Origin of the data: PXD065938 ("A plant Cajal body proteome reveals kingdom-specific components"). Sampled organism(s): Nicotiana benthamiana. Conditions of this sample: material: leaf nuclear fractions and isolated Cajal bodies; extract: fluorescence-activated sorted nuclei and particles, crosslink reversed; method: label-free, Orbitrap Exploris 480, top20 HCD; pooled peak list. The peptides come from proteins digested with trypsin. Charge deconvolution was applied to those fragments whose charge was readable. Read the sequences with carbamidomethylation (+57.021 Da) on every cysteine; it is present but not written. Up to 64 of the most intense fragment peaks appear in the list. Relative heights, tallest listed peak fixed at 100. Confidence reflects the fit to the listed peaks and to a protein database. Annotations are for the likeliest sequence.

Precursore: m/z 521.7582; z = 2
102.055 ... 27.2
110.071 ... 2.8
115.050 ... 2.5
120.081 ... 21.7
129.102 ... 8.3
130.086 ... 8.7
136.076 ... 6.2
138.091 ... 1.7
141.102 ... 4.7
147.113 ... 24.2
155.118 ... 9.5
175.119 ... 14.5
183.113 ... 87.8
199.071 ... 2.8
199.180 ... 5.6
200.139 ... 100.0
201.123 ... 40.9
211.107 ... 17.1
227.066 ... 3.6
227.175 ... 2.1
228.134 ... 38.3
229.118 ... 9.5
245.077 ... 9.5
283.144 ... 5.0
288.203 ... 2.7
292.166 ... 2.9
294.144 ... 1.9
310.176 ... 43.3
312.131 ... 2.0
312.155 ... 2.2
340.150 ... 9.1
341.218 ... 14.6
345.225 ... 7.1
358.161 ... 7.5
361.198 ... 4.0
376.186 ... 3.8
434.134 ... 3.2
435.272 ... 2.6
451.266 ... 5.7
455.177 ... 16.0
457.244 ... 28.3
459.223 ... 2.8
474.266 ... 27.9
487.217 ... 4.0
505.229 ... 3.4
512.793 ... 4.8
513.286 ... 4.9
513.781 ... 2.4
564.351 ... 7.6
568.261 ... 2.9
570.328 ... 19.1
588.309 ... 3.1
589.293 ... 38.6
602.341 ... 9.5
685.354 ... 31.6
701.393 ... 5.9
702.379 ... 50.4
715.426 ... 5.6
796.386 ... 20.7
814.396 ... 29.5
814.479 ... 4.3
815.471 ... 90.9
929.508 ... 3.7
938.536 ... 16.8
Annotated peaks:
  147.113 y1
  310.176 y2
  457.244 y3
  570.328 y4
  685.354 y5
  814.396 y6
  229.118 b2
  358.161 b3
  129.102 y1-18
  130.086 y1-17
  292.166 y2-18
  796.386 y6-18
  211.107 b2-18
  340.150 b3-18
  455.177 b4-18
  568.261 b5-18
  102.055 a1
  201.123 a2
  376.186 DLF internal
  505.229 EDLF internal
  120.081 F immonium
  136.076 Y immonium
Peptide matches:
1) EVEDLFYK | confident
Mods: none; Chemical formula: C49H71N9O16; Precursor error: -0.0 ppm; Matched intensity: 38%; Cleavages seen: 6 of 7; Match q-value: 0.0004; Stretches of unproven order: E1-V2